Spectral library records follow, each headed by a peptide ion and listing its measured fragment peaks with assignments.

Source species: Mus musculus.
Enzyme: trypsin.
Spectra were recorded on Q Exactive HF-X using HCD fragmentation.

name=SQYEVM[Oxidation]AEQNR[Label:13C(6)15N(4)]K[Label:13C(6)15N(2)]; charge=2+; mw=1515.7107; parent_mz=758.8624
                MZ relative abundance                ion
           105.066                256
           136.076                 85             imm(Y)
           181.061                143
           188.103                 48                 a2
           198.088                 40             b2-H2O
           199.072                110             b2-NH3
           216.098                999                 b2
           262.085                 35
           265.119                 53     YE-CO internal
           293.113                169        YE internal
           362.135                 36             b3-NH3
           379.161                221                 b3
           392.180                 63       YEV internal
           435.280                 65                 y3
           473.265                 32        y8-CH4SO 2+
           480.209                 35                 a4
           490.195                 43             b4-H2O
           491.176                 53             b4-NH3
           505.263                 64              y8 2+
           508.203                214                 b4
           563.339                124                 y4
           569.784                 44              y9 2+
           619.318                117       y10-CH4SO 2+
           651.317                180             y10 2+
           692.381                130                 y5
           695.388                 51
           726.863                366 precursor-CH4SO 2+
           763.418                258                 y6
           845.451                 37
           846.456                286           y7-CH4SO
           909.448                 45
           910.453                279                 y7
           945.522                179           y8-CH4SO
          1008.522                 38
          1009.520                216                 y8
          1074.568                126           y9-CH4SO
          1075.553                 33
          1138.566                152                 y9
          1237.627                195          y10-CH4SO
          1301.624                185                y10
Reliability: 99%

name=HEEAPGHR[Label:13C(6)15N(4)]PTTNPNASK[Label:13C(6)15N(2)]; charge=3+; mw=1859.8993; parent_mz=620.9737
                MZ relative abundance                ion
           129.103                317
           137.104                169
           137.116                361             y1-H2O
           138.066                 68
           155.127                219                 y1
           175.119                 96
           212.102                145        NP internal
           229.094                239
           239.114                318                 a2
           242.159                409                 y2
           249.098                220             b2-H2O
           267.109                745                 b2
           312.130                176
           313.198                206                 y3
           330.139                 89
           350.146                133
           378.141                148             b3-H2O
           396.150                126                 b3
           411.196                119
           446.878                 74
           462.718                114              b8 2+
           465.202                 92
           467.189                219                 b4
           479.187                416
           524.290                176                 y5
           550.227                999
           557.278                303
           669.318                370             b12 2+
           697.864                255             y13 2+
           713.429                391
           733.395                219             y14 2+
           774.865                191             b14 2+
           797.911                365             y15 2+
           810.389                166             b15 2+
           810.875                111
           814.476                271
           862.429                439             y16 2+
           913.540                141
           937.484                 93                 y9
          1049.388                 83
Reliability: 99%